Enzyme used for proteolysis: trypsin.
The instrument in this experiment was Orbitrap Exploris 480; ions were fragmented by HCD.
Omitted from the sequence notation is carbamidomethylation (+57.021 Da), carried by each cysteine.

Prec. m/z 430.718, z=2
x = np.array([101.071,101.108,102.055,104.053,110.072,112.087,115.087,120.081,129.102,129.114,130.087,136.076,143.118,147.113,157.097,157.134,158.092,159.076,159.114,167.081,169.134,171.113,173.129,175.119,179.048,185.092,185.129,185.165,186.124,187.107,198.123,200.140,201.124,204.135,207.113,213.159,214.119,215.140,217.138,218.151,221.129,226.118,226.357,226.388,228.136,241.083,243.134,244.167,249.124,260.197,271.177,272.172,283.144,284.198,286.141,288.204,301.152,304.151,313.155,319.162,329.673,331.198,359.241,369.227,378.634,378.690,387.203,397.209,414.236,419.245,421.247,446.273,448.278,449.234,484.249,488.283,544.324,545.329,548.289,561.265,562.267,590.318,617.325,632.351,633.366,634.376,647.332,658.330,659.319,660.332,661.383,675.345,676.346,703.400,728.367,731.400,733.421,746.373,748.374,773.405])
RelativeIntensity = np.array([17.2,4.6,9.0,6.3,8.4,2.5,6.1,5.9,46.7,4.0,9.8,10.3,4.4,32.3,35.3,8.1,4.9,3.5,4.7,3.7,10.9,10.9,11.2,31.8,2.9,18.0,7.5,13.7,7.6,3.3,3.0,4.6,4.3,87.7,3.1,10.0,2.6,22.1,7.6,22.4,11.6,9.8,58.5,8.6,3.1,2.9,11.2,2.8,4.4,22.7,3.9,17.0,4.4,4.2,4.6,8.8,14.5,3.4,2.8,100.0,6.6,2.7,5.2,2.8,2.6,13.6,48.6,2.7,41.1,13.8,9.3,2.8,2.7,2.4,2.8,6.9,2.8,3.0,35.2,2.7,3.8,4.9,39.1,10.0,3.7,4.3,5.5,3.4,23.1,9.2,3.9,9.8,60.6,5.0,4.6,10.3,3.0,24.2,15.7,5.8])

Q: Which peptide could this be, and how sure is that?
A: {"SPQEMLR": "almost certain"}

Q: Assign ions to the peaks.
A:
mz,ion
101.071,Imm-Q
102.055,Imm-E
104.053,Imm-M
112.087,Imm-R-NH3
129.114,Imm-R
157.097,a2
158.092,y1-NH3
167.081,b2-H2O
175.119,y1
185.092,b2
271.177,y2-NH3
288.204,y2
313.155,b3
329.673,y5-H2O^2
378.690,y6-NH3^2
387.203,y6^2
419.245,y3
548.289,y4
658.330,y5-H2O
659.319,y5-NH3
676.346,y5
773.405,y6

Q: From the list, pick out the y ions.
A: y1, y2, y3, y4, y5 and y6.